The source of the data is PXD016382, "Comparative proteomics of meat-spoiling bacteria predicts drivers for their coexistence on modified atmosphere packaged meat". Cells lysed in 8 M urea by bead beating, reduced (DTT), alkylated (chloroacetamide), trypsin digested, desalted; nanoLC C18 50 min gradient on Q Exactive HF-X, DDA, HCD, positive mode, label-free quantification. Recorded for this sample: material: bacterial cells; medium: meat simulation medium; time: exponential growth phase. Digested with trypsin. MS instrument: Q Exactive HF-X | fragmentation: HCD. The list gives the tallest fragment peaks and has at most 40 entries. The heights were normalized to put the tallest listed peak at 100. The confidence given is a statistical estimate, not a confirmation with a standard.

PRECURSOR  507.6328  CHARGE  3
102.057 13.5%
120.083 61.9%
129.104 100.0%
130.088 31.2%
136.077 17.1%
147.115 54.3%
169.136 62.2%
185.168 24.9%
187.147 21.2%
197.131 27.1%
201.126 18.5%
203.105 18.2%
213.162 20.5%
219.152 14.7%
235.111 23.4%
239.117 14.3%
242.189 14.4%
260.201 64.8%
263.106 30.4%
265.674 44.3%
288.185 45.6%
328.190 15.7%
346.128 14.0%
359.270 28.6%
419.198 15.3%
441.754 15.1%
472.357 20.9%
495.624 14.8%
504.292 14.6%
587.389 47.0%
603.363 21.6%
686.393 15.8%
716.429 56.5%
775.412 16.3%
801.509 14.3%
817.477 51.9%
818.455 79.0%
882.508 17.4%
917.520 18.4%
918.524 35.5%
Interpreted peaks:
102.057 → immonium E
120.083 → immonium F
129.104 → y1-H2O
130.088 → y1-NH3
147.115 → y1
242.189 → b2
260.201 → y2
328.190 → int DIV
346.128 → int TED
359.270 → y3
472.357 → y4
504.292 → b4
587.389 → y5
603.363 → b5
686.393 → b6-H2O
716.429 → y6
817.477 → y7
918.524 → y8
Likeliest peptide: IKDFVTTEDIVLK
Certainty: 0.99
Precursor error: +17.6 ppm
Intensity explained: 54%
Bond coverage: 10 of 12
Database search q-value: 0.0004